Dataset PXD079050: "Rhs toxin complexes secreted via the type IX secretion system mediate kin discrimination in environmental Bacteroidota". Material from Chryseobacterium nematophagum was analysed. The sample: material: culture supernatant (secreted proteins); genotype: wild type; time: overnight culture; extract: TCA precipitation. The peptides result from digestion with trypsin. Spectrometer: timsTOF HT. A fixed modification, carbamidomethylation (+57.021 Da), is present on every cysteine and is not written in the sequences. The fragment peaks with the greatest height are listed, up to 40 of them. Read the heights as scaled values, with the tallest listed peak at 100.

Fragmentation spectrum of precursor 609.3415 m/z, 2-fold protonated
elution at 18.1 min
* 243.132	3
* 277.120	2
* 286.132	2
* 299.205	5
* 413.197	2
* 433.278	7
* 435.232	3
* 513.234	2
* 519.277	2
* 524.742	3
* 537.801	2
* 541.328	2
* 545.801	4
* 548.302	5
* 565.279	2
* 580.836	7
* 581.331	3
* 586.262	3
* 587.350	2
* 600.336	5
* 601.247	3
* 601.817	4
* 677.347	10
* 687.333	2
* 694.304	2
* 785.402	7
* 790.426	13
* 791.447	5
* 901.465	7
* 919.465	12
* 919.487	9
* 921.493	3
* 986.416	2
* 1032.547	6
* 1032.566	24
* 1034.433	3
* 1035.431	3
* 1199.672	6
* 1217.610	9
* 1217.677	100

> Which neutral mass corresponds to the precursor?
1216.668 Da = 2 × (m/z − 1.00728).

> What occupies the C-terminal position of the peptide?
Lysine [K].

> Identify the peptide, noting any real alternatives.
GKIEIEN[+0.9840]TGKK
Confidence: high, 99%

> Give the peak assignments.
ion	m/z
y4	433.278
y5 +N[+0.9840]	548.302
y6 +E	677.347
y7 +I	790.426
y8 +E	919.465
y9 +I	1032.566
y10^2+ +K	580.836
b3 +GKI	299.205
b5 +EI	541.328
b7 +EN[+0.9840]	785.402
y8-18	901.465
p-18^2+	600.336
p	1217.677

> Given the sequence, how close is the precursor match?
Theoretical m/z = 609.3404, thus error = +1.7 ppm.

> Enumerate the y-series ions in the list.
y4, y5, y6, y7, y8, y9 and y10.